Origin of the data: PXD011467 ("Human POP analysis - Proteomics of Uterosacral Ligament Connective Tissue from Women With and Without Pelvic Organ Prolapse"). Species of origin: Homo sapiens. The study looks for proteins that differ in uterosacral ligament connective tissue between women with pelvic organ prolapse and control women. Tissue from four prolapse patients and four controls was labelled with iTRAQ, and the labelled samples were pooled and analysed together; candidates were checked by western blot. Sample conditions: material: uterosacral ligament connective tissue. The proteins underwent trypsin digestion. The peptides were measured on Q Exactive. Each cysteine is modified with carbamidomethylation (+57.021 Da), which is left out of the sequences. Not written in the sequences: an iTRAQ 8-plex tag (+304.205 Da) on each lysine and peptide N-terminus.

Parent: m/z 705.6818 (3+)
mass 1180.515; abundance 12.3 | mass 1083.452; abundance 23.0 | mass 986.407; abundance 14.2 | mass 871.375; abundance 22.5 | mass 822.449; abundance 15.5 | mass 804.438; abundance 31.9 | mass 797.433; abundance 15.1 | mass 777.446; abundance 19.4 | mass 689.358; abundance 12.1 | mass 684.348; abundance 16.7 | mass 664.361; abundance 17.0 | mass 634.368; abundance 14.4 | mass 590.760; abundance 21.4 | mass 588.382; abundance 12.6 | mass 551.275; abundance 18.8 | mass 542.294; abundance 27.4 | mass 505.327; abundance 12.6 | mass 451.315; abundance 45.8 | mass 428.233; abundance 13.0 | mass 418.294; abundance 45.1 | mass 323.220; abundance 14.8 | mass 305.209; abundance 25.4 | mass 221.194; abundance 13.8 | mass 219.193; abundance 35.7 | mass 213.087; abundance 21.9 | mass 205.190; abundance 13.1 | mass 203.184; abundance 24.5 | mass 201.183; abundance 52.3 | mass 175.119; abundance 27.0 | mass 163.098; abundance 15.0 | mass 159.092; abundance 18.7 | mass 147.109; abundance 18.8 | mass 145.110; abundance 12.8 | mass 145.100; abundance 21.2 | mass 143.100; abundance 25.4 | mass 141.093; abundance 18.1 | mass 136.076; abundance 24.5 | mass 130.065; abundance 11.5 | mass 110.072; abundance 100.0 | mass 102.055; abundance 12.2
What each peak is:
ion	m/z
y_1 +R	175.119
y_6	871.375
y_7 +D	986.407
y_8 +P	1083.452
y_9 +P	1180.515
y_9^2	590.760
b_1 +I	418.294
b_2 +S	505.327
b_3 +E	634.368
b_5 +TS	822.449
b_5-18	804.438
imm. E	102.055
imm. Y	136.076
Leading candidate: ISETSLPPDMYECLR (prob. 0.99)
Mods: only the fixed ones | Chemical formula: C84[13C]7H147N22[15N]O30S2 | Mass error: -4.5 ppm | Explained intensity: 30% | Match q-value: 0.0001 | Protein's organism: Homo sapiens | Stretches of unproven order: T4-S5, M10-L14